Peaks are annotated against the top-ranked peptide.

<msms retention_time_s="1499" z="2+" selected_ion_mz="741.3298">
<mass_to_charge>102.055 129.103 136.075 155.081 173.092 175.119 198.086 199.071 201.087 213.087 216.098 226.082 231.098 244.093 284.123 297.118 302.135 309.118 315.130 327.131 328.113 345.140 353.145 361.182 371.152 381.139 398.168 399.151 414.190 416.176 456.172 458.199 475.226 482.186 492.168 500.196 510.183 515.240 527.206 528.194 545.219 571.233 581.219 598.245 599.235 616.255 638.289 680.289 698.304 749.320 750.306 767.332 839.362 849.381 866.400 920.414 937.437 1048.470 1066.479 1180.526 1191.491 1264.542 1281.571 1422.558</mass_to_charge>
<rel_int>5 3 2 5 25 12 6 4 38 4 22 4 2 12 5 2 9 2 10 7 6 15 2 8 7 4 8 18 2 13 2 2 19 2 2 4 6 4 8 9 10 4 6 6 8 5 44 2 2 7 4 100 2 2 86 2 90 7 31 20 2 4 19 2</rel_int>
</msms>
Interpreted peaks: 175.12 y_1 +R, 361.18 y_3 +GE, 475.23 y_4 +N, 638.29 y_5 +Y, 767.33 y_6 +E, 866.40 y_7 +V, 937.44 y_8 +A, 1066.48 y_9 +E, 1180.53 y_10 +N, 1281.57 y_11 +T, 201.09 b_2 +AE, 302.14 b_3 +T, 416.18 b_4 +N, 545.22 b_5 +E, 616.26 b_6 +A, 458.20 y_4-NH3, 749.32 y_6-H2O, 750.31 y_6-NH3, 849.38 y_7-NH3, 920.41 y_8-NH3, 1048.47 y_9-H2O, 1264.54 y_11-NH3, 284.12 b_3-H2O, 398.17 b_4-H2O, 399.15 b_4-NH3, 527.21 b_5-H2O, 528.19 b_5-NH3, 598.25 b_6-H2O, 599.24 b_6-NH3, 698.30 b_7-NH3, 173.09 a_2, 198.09 TN-H2O internal, 213.09 ET-H2O internal, 216.10 TN internal, 226.08 NE-H2O internal, 231.10 ET internal, 244.09 NE internal, 297.12 NEA-H2O internal, 315.13 NEA internal, 327.13 ETN-H2O internal, 345.14 ETN internal, 102.06 immonium E, 136.08 immonium Y
Ranking:
- AETNEAVEYNGER [secure, 99%]
PTMs: none; Precursor mass error: +1.4 ppm; Bonds covered: 10 of 12; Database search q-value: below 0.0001; Protein's organism: Nasonia vitripennis; Measured neutral mass: 1480.645 Da; Order not fixed by the main ion series: A1-E2, G11-E12

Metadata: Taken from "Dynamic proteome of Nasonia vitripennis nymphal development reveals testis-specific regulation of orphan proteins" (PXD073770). The sample analysed here came from Nasonia vitripennis. Proteins were cut into peptides with trypsin. The instrument used was Q Exactive HF.